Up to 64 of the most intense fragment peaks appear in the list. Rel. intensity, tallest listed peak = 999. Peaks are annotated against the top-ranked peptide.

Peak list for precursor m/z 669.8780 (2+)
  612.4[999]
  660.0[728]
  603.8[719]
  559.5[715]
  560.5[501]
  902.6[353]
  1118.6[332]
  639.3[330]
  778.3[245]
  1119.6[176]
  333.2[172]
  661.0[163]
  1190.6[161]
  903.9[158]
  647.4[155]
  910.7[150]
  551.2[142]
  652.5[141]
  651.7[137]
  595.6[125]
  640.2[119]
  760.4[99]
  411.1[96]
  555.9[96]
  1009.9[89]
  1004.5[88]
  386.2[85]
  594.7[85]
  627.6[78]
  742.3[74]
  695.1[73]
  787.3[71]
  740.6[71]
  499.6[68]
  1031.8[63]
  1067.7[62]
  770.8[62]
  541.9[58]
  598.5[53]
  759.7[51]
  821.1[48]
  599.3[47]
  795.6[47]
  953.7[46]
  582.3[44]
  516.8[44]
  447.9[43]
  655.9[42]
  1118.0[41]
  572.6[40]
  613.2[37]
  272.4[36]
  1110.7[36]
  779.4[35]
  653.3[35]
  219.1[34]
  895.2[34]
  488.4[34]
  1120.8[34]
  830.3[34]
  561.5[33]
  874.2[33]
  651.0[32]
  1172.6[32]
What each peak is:
272.4 y2 +RP
386.2 y3 +N
740.6 y6 +IQL
910.7 y8 +GL
1009.9 y9 +V
1110.7 y10 +T
555.9 y10++
953.7 b9
1067.7 b10 +N
612.4 b11++ +R
411.1 b4-H2O
582.3 b6-NH3
Top candidate: NNTVGLIQLNRP
Confidence: secure, 99%
Next best: -
Intensity explained: 20%; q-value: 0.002; Taxon: Homo sapiens; Termini: one end was not made by the enzyme; Residues whose order the peaks leave open: G5-L6, I7-L9

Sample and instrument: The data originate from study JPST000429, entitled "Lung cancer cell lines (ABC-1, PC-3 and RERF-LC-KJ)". Organism of origin: Homo sapiens. Conditions of this sample: strain: PC-3; material: cells; health: lung adenocarcinoma. Digestion: trypsin. Spectra from LTQ Orbitrap, fragmentation method CID. Fragment masses are of low resolution, good to about 0.5 m/z.